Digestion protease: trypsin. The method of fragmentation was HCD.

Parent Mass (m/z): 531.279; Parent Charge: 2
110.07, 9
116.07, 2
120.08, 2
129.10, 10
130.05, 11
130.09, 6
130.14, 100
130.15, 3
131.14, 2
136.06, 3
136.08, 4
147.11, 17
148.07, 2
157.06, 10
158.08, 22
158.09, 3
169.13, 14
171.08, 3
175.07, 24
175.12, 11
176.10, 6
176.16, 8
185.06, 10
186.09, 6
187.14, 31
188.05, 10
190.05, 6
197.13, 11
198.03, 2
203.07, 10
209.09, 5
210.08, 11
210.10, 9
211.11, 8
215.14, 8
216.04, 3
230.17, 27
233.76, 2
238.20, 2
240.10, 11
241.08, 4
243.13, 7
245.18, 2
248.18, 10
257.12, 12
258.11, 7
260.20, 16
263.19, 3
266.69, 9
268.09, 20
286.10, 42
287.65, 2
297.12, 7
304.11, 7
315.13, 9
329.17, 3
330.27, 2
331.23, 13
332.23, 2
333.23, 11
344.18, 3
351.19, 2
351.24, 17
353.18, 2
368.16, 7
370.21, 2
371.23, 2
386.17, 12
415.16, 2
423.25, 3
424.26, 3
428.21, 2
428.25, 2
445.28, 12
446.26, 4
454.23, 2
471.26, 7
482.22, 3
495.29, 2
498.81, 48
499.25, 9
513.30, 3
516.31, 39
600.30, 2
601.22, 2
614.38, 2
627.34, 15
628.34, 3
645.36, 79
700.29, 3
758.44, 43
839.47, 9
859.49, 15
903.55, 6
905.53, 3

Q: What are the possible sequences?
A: DSEITANALK (98%)

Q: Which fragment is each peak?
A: 147.11 [y1], 260.20 [y2], 331.23 [y3], 445.28 [y4], 516.31 [y5], 859.49 [y8], 203.07 [b2], 129.10 [y1-H2O], 130.09 [y1-NH3], 428.25 [y4-NH3], 185.06 [b2-H2O], 175.07 [a2], 304.11 [a3]

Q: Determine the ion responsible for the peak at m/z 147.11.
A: m/z 147.11: y1, the last residue (K), charge 1+.

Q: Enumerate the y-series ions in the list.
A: y1, y2, y3, y4, y5 and y8.